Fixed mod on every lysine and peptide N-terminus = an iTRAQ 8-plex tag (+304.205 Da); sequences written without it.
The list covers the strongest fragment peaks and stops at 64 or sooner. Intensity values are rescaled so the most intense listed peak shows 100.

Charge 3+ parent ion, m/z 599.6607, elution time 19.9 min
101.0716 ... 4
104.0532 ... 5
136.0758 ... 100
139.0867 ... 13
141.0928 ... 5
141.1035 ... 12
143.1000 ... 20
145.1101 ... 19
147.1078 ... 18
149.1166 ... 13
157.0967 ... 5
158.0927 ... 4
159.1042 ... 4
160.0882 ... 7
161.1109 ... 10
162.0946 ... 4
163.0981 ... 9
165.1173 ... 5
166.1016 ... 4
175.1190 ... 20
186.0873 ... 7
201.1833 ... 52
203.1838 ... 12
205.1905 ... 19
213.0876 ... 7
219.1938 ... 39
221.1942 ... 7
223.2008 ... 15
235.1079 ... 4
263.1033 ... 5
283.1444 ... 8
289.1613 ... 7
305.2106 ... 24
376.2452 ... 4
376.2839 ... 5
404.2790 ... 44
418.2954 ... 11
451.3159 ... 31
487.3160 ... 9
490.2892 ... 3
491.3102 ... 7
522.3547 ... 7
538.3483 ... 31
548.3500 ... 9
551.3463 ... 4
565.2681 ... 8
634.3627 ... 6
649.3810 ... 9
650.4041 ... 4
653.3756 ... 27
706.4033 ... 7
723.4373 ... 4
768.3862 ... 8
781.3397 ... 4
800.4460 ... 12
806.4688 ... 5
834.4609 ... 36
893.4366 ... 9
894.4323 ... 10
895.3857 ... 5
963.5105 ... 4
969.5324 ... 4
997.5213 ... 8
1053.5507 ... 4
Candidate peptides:
#1 VSGTGQYFDSK (confidence 0.99)
Mass error: +2.0 ppm
Intensity explained: 43%
Protein match: NADH dehydrogenase [ubiquinone] 1 alpha subcomplex subunit 1 (A0A3Q1EYG8)
Residues: 54-64
Taxon: Acanthochromis polyacanthus
Order not shown by the fragments: G3-T4
Marked peaks: {"y1": 451.3159, "y2": 538.3483, "y3": 653.3756, "y4": 800.4460, "y5": 963.5105, "b1": 404.2790, "b2": 491.3102, "b4": 649.3810, "b5": 706.4033, "b6": 834.4609, "b7": 997.5213, "a1": 376.2839, "a6": 806.4688, "a7": 969.5324, "immonium Q": 101.0716, "immonium Y": 136.0758, "whole tag": 305.2106}

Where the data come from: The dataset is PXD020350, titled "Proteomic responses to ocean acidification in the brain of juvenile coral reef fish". Source species: Acanthochromis polyacanthus. Sample details: material: whole brain; time: juvenile, 5 weeks old; extract: protein, tryptic peptides, SCX fractionated; mixed channels: control and elevated CO2 (short-term, long-term, inter-generational) for sensitive and tolerant parental phenotypes. Proteins were cut into peptides with trypsin. These spectra were measured on Q Exactive HF.